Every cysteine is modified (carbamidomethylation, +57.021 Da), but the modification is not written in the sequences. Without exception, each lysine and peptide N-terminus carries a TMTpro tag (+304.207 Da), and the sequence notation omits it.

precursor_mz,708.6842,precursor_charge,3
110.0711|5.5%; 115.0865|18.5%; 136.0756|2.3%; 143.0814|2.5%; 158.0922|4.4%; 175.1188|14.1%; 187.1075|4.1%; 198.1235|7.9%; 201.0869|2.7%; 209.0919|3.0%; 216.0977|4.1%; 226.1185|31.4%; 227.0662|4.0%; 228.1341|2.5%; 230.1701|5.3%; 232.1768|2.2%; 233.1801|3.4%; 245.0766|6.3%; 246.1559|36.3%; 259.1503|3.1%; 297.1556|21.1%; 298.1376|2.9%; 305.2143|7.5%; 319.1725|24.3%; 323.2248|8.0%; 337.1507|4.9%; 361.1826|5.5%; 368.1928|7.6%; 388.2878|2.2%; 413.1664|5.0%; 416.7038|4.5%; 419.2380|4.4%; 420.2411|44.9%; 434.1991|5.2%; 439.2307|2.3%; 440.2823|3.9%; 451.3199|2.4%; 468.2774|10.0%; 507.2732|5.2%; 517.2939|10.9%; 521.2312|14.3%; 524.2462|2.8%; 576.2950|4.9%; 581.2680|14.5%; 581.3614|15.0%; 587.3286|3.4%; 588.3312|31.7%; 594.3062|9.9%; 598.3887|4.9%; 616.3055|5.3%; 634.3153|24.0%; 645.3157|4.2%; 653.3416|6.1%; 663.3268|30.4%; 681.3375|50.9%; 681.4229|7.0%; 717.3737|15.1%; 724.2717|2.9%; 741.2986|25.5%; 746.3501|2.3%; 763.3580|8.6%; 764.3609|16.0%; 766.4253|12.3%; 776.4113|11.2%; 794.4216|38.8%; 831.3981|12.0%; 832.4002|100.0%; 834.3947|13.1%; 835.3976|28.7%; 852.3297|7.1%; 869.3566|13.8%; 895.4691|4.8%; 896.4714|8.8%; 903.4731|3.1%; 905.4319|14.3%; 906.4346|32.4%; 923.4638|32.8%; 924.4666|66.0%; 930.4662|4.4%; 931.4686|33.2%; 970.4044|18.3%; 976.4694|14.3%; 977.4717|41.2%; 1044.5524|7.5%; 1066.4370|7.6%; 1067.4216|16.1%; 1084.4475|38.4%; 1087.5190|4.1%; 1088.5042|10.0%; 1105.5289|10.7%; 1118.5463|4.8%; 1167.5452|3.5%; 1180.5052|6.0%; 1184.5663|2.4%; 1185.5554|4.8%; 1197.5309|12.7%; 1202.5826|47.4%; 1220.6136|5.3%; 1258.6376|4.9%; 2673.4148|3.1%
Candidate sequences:
1) DSSSLEPQAAAELSDSGR (prob. 0.99)
Modifications: only the fixed ones; Theoretical neutral mass: 2123.0303 Da; Precursor mass error: +0.2 ppm; Intensity explained: 36%; Protein match: (E3-independent) E2 ubiquitin-conjugating enzyme (Ube2o, A0A8I6A0W6); Species: Rattus norvegicus; Residues the ladder does not order: P7-Q8, S16-G17
Fragment ions:
* 175.1188 = y1
* 319.1725 = y3
* 434.1991 = y4
* 521.2312 = y5
* 634.3153 = y6
* 763.3580 = y7
* 834.3947 = y8
* 905.4319 = y9
* 976.4694 = y10
* 420.2411 = b1
* 507.2732 = b2
* 594.3062 = b3
* 681.3375 = b4
* 794.4216 = b5
* 923.4638 = b6
* 158.0922 = y1-NH3
* 209.0919 = y4-NH3++
* 616.3055 = y6-H2O
* 576.2950 = b3-H2O
* 663.3268 = b4-H2O
* 776.4113 = b5-H2O
* 1202.5826 = b9-NH3
* 653.3416 = a4
* 766.4253 = a5
* 895.4691 = a6
* 297.1556 = internal-PQA
* 368.1928 = internal-PQAA
* 439.2307 = internal-PQAAA
* 305.2143 = whole tag

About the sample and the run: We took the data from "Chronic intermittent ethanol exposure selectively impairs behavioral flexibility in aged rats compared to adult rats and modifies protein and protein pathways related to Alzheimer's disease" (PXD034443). Taxon: Rattus norvegicus. Sample details: material: hippocampus; time: aged (70 weeks old at start); tmt mix: ethanol gavage and water gavage rats; fraction: 5. Cleavage enzyme: trypsin. Note that the instrument was Q Exactive HF.